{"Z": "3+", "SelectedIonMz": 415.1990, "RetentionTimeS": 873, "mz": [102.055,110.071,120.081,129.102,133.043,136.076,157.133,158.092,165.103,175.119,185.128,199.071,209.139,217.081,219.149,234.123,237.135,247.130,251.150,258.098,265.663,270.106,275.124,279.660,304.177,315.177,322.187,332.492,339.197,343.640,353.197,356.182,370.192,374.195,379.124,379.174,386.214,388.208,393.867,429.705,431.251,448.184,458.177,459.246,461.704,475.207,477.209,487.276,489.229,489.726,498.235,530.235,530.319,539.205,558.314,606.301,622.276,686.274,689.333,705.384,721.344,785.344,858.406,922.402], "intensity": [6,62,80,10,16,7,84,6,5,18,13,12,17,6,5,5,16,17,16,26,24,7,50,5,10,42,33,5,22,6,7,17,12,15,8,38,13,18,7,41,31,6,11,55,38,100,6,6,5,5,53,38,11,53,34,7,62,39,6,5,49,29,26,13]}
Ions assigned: 175.119 y1 | 379.174 y3 | 539.205 y4 | 270.106 y4^2 | 686.274 y5 | 343.640 y5^2 | 785.344 y6 | 530.235 y8^2 | 185.128 b2 | 322.187 b3 | 459.246 b4 | 558.314 b5 | 279.660 b5^2 | 705.384 b6 | 353.197 b6^2 | 158.092 y1-NH3 | 315.177 y3-CH4SO | 475.207 y4-CH4SO | 622.276 y5-CH4SO | 721.344 y6-CH4SO | 858.406 y7-CH4SO | 498.235 y8-CH4SO^2 | 304.177 b3-H2O | 157.133 a2 | 431.251 a4 | 530.319 a5 | 393.867 precursor-CH4SO^3 | 209.139 int(HV-CO) | 237.135 int(HV) | 247.130 int(HH-CO) | 251.150 int(LH) | 275.124 int(HH) | 374.195 int(HHV) | 388.208 int(LHH) | 487.276 int(LHHV) | 110.071 immonium H | 120.081 immonium F | 133.043 immonium C(cam)
Top candidate: ALHHVFC[+57.0215]GM[+15.9949]R, probability 0.99
Modified residues: carbamidomethylation on C7 and oxidation on M9
Molecular formula: C53H82N18O13S2
Calculated monoisotopic mass: 1242.5750 Da
Precursor error: +0.1 ppm
Bonds covered: 7 of 9
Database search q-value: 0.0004
Residues the ladder does not order: A1-L2, G8-M9

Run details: Sample details: run type: standard; material: synthetic tryptic peptide pool. Run on Orbitrap Fusion ETD, fragmented with HCD. Source: synthetic peptides.